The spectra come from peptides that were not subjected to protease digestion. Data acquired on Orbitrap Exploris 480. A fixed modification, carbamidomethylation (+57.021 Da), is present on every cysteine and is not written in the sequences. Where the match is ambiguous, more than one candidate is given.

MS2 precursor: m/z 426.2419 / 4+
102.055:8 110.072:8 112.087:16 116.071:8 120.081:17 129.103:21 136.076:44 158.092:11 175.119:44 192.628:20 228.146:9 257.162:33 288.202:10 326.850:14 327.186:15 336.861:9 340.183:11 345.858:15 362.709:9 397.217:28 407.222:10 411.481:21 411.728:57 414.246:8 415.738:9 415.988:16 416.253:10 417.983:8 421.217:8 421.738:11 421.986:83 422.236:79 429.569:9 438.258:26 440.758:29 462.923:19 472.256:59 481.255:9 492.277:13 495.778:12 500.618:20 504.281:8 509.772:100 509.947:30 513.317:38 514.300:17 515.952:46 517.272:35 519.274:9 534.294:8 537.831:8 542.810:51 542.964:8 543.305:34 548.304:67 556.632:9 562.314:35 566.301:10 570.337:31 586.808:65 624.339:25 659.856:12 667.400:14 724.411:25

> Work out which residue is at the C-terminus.
R, arginine.

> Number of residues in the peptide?
15 residues long.

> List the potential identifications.
  RARAYGFRGPGPQLR | confident, 99%

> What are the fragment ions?
175.119 → y1
288.202 → y2
513.317 → y4
257.162 → y4^2
570.337 → y5
667.400 → y6
724.411 → y7
362.709 → y7^2
440.758 → y8^2
514.300 → y9^2
542.810 → y10^2
624.339 → y11^2
659.856 → y12^2
492.277 → y13^3
515.952 → y14^3
228.146 → b2
192.628 → b3^2
411.728 → b7^2
326.850 → b8^3
345.858 → b9^3
397.217 → b11^3
429.569 → b12^3
472.256 → b13^3
509.947 → b14^3
158.092 → y1-NH3
534.294 → y10-NH3^2
438.258 → b4-NH3
481.255 → b8-NH3^2
509.772 → b9-NH3^2
586.808 → b11-NH3^2
421.738 → precursor-H2O^4
421.986 → precursor-NH3^4
112.087 → imm R-NH3
120.081 → imm F
136.076 → imm Y
327.186 → b8^3 13C
422.236 → precursor-NH3^4 13C

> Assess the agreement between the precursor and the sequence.
Computed m/z 426.2407, giving +2.9 ppm error.